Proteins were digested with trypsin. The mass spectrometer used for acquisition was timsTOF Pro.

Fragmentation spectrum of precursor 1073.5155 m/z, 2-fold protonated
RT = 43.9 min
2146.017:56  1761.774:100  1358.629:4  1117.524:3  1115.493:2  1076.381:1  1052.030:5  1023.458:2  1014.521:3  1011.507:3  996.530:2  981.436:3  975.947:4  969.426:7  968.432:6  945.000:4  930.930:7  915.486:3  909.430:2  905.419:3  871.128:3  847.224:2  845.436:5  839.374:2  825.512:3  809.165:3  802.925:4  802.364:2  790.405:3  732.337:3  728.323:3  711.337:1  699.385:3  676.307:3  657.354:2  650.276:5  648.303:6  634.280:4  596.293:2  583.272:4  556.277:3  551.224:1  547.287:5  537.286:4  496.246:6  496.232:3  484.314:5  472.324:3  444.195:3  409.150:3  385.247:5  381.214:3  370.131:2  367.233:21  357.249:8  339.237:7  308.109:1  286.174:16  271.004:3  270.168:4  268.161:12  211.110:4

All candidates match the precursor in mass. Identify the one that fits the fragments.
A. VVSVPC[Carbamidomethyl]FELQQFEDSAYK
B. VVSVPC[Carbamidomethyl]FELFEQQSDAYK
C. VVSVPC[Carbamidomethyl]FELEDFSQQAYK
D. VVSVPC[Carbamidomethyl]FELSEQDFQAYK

Chosen: B (VVSVPC[Carbamidomethyl]FELFEQQSDAYK). A count of matched b and y ions gives 7 for A, 11 for B, 6 for C and 6 for D.

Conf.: almost certain
Annotated peaks: 268.161 is b3-H2O | 286.174 is b3 | 308.109 is int. C[Carbamidomethyl]F | 357.249 is a4 | 367.233 is b4-H2O | 381.214 is y3 | 385.247 is b4 | 444.195 is int. SVPC[Carbamidomethyl] | 496.246 is y4 | 583.272 is y5 | 711.337 is y6 | 839.374 is y7 | 930.930 is y15 2+ | 968.432 is y8 | 1115.493 is y9 | 1761.774 is y14 | 2146.017 is precursor